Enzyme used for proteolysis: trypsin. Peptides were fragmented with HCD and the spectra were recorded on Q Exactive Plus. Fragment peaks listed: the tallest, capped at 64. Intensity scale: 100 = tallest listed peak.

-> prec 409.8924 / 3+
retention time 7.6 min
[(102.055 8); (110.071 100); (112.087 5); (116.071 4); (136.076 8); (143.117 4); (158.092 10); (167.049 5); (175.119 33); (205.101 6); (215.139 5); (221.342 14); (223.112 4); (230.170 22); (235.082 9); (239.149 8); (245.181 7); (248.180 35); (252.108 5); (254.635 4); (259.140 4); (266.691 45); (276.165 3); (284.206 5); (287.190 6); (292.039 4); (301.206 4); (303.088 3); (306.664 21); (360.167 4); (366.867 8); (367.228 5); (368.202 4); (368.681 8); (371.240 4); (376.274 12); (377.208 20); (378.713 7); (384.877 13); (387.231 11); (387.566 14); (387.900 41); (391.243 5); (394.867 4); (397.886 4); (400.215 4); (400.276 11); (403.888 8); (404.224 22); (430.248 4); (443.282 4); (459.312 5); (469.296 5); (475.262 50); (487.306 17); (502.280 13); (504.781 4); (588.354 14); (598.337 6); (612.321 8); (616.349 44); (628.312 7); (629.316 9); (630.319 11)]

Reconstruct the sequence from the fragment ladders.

Precursor m/z 409.8924, charge 3+, neutral mass 1226.655 Da.

The y-ion series, read from the C-terminus, with a start of 19.018 (water plus a proton):
y1 175.119: +156.101 = R
y2 276.165: +101.046 = T
y3 404.224: +128.059 = Q
y4 475.262: +71.038 = A
y5 612.321: +137.059 = H
Difference between MH+ and the last y ion: 615.34 = unidentified residues

b ladder, read from the N-terminal end, beginning with a proton (1.007):
b1 287.190: +286.183 = G with the terminal +229.16
b2 400.276: +113.086 = L/I
b3 487.306: +87.030 = S
b4 616.349: +129.043 = E

Assigned peptide (tmt)-GLSEHAQTR, theoretical mass 1226.657 Da. The masses do not tell L from I, so that choice is not read from the ladders.

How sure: 0.99
Labelled peaks:
imm. E 102.055
imm. H 110.071
imm. R-17 112.087
y1-17 158.092
y1 175.119
intact tag 230.170
y2-17 259.140
y2 276.165
b1 287.190
y5^2 306.664
b5-18^2 368.202
b5^2 377.208
b2 400.276
precursor-18^3 403.888
y3 404.224
a3 459.312
b3-18 469.296
y4 475.262
b3 487.306
a4 588.354
b4-18 598.337
y5 612.321
b4 616.349